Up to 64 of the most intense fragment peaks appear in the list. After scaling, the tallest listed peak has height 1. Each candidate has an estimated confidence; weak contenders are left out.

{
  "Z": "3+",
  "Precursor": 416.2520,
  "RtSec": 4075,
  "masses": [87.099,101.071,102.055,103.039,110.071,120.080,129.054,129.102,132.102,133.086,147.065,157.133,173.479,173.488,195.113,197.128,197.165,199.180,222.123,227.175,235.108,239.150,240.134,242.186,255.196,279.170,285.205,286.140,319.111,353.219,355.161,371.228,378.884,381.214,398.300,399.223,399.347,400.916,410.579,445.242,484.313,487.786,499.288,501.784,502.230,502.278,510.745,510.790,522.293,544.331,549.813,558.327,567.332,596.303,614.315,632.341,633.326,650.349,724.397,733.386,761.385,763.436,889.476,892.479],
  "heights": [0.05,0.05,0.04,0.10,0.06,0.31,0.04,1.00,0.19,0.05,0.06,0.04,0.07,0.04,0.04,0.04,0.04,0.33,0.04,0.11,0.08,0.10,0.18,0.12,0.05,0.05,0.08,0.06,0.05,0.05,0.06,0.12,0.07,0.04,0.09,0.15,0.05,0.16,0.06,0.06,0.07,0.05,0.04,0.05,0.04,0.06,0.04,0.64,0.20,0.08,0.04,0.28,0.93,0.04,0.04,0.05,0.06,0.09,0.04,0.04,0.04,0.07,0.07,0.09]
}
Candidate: LLKEIQKDFL, 99%
Modified residues: none; Theoretical neutral mass: 1245.7333 Da; Intensity explained: 54%; Bond coverage: 8 of 9; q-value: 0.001; Precursor neutral mass: 1245.734 Da; Residues whose order the peaks leave open: K7-D8
Annotation:
567.33,y9²⁺
510.79,y8²⁺
199.18,a2
120.08,immonium F
558.33,b9²⁺
522.29,y4
132.10,y1
371.23,internal-LKE
242.19,internal-LK
227.18,b2
650.35,y5
892.48,y7
484.31,b4
763.44,y6
633.33,y5-NH3
410.58,parent-NH3³⁺
502.28,y8-NH3²⁺
279.17,y2
632.34,y5-H2O
353.22,internal-LKE-H2O
101.07,immonium Q
501.78,y8-H2O²⁺
499.29,internal-KEIQ
549.81,b9-NH3²⁺
102.06,immonium E

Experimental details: This sample is of Homo sapiens origin. Recorded for this sample: run type: fraction series; strain: SK-N-MC expressing HLA-A*02:01; material: cells; health: Ewing sarcoma; treatment: interferon gamma; dose: 100 IU/mL; time: 24 h; extract: HLA class I peptides (bb7.2 immunoprecipitation); fraction: 6. Digestion protocol: none (no protease). Recorded with HCD fragmentation (instrument: Orbitrap Fusion).